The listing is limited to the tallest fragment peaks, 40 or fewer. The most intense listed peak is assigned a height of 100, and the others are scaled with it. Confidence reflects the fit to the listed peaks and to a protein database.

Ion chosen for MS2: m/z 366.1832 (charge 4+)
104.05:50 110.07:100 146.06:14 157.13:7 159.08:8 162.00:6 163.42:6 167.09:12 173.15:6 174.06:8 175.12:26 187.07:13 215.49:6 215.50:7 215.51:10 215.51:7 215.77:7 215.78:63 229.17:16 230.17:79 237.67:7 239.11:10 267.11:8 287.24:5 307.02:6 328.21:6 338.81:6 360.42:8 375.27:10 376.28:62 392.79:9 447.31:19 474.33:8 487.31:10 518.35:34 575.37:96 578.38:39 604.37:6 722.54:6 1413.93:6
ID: (ac)-MTHEEHHAAK(tmt), firm, 99%
Calculated mass: 1460.7033 Da
Mass error: +0.2 ppm
Bonds covered: 5 of 9
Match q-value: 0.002
Protein: ATP-dependent 6-phosphofructokinase, muscle type (PFKM, P08237)
Protein positions: 1-10
Protein's organism: Homo sapiens
Measured neutral mass: 1460.704 Da
What each peak is:
104.05 50 imm M
110.07 100 imm H
146.06 14 a1
157.13 7 ?
159.08 8 ?
162.00 6 ?
163.42 6 ?
167.09 12 ?
173.15 6 ?
174.06 8 b1
175.12 26 ?
187.07 13 ?
215.49 6 ?
215.50 7 ?
215.51 10 ?
215.51 7 ?
215.77 7 ?
215.78 63 ?
229.17 16 ?
230.17 79 tag ion
237.67 7 ?
239.11 10 ?
267.11 8 ?
287.24 5 ?
307.02 6 ?
328.21 6 y4^2
338.81 6 ?
360.42 8 ?
375.27 10 ?
376.28 62 y1
392.79 9 ?
447.31 19 y2
474.33 8 ?
487.31 10 ?
518.35 34 y3
575.37 96 ?
578.38 39 ?
604.37 6 ?
722.54 6 ?
1413.93 6 ?

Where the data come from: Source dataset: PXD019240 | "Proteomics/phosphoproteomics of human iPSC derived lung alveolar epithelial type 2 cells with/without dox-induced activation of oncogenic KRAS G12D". The origin of the sample is Homo sapiens. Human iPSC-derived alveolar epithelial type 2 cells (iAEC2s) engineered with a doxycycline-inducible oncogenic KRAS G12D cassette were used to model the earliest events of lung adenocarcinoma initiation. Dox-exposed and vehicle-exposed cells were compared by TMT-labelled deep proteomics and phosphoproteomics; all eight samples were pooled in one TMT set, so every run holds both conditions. The sample: strain: iPSC line with NKX2-1 GFP and SFTPC tdTomato reporters; material: iPSC-derived alveolar epithelial type 2 cells; genotype: doxycycline-inducible KRAS G12D in AAVS1; extract: whole proteome; tmt mix: doxycycline vs vehicle. Digestion protease: trypsin. Mass spectrometer: Q Exactive HF-X. Fragment peaks have been charge-reduced to 1+ wherever their charge could be determined.